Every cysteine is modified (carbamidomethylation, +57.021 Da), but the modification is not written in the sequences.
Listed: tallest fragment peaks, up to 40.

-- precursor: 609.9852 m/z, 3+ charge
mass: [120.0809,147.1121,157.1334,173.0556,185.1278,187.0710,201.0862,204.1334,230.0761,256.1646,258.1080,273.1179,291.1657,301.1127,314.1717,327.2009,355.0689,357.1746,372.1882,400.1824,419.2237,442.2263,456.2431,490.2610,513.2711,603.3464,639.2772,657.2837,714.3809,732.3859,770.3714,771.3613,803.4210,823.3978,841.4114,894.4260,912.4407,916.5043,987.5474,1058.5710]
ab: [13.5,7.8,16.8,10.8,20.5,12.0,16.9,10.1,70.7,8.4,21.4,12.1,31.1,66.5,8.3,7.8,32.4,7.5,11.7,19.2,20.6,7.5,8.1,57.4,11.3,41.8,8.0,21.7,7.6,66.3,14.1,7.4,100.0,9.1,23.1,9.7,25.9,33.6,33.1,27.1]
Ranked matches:
1. DGGAVGEALAALAEIAQSGK 99%
Explained intensity: 92% | Bond coverage: 16 of 19 | Residues the ladder does not order: D1-G2, G6-A8
Labelled peaks:
147.1121: y1
157.1334: internal AL-CO
173.0556: b2
185.1278: internal AL
187.0710: internal GE
201.0862: internal EA
204.1334: y2
230.0761: b3
256.1646: internal ALA
258.1080: internal GEA
273.1179: a4
291.1657: y3
301.1127: b4
314.1717: internal EAL
327.2009: internal ALAA
357.1746: internal AVGE
372.1882: a5
400.1824: b5
419.2237: y4
442.2263: internal EIAQ
490.2610: y5
603.3464: y6
639.2772: b8-H2O
657.2837: b8
714.3809: y7-H2O
732.3859: y7
770.3714: b9
803.4210: y8
823.3978: b10-H2O
841.4114: b10
894.4260: b11-H2O
912.4407: b11
916.5043: y9
987.5474: y10
1058.5710: y11

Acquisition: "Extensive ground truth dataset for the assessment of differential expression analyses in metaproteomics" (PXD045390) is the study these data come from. The protease here was trypsin. Spectra were recorded on Orbitrap Exploris 480 using HCD fragmentation.